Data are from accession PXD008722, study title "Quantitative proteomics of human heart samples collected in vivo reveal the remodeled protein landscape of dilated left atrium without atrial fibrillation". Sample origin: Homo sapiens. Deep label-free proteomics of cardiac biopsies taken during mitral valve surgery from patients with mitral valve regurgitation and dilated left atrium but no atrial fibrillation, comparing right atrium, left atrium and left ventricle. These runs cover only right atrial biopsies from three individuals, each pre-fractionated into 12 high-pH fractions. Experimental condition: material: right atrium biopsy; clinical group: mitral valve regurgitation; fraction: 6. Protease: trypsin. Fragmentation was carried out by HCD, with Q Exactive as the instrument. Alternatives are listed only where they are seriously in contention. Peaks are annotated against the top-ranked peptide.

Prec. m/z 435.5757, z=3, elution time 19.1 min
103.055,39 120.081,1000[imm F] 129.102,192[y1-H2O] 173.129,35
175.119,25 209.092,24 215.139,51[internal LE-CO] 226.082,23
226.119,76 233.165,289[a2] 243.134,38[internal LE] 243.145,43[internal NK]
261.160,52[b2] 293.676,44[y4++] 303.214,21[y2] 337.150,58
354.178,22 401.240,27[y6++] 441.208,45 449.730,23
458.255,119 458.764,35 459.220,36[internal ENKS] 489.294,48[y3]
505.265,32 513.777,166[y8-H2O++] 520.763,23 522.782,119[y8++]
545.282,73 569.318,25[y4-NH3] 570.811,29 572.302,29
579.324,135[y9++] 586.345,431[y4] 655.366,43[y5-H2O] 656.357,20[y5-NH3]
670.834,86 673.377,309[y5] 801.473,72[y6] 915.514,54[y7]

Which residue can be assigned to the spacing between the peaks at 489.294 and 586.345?
The distance between the peaks is 97.051, which fits the residue mass of proline (P), 97.053.

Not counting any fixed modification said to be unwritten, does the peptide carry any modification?
None to report.

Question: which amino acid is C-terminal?
Lysine [K].

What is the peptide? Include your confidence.
FLENKSPWRK
Estimated probability: 99%
Other candidates: none

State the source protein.
NADH dehydrogenase [ubiquinone] 1 beta subcomplex subunit 6 (NDUFB6, O95139), residues 50 to 59.

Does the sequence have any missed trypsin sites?
Cleavage did not occur after K5 and R9; the total is 2.

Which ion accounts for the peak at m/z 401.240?
That's y6++ at m/z 401.240, in other words the last 6 residues (KSPWRK), charge 2+.

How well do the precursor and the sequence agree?
The deviation from the calculated m/z of 435.5752 is +1.2 ppm.